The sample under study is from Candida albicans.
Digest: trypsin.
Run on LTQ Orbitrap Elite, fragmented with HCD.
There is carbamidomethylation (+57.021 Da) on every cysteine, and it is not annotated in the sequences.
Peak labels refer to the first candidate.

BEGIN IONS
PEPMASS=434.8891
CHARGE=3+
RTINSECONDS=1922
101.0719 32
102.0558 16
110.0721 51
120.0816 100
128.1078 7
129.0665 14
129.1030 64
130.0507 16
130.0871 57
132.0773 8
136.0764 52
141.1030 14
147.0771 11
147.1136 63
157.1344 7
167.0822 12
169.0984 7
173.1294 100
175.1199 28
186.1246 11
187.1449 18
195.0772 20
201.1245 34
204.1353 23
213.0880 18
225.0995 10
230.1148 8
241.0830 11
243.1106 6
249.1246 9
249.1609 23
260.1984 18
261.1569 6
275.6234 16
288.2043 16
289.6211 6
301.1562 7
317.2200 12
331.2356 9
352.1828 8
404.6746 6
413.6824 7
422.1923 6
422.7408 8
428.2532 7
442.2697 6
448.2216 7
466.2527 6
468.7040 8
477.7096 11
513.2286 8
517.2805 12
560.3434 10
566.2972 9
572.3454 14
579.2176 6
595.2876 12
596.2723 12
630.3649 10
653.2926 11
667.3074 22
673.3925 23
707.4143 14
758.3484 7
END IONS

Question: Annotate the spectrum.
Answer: 147.11 is y1, 260.20 is y2, 331.24 is y3, 560.34 is y5, 707.41 is y6, 422.74 is y7²⁺, 466.25 is y8²⁺, 129.10 is y1-H2O, 130.09 is y1-NH3, 442.27 is y4-NH3, 241.08 is b2-NH3, 579.22 is b5-NH3, 289.62 is b5-H2O²⁺, 413.68 is b7-H2O²⁺, 477.71 is b8-H2O²⁺, 513.23 is b9-H2O²⁺, 101.07 is a1, 230.11 is a2, 448.22 is internal FTQA, 102.06 is imm E, 110.07 is imm H, 120.08 is imm F

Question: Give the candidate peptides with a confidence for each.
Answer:
  QENSHFTQAIK | 99%

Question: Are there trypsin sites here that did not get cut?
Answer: No missed cleavages.

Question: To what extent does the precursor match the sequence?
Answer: The computed m/z is 434.8861; the error is therefore +6.9 ppm.

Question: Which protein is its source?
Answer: Transmembrane protein (CAALFM_C500100CA, A0A1D8PMU2), residues 161 to 171.

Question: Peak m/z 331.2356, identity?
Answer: The signal at m/z 331.2356 corresponds to y3, namely the last 3 residues (AIK), charge 1+.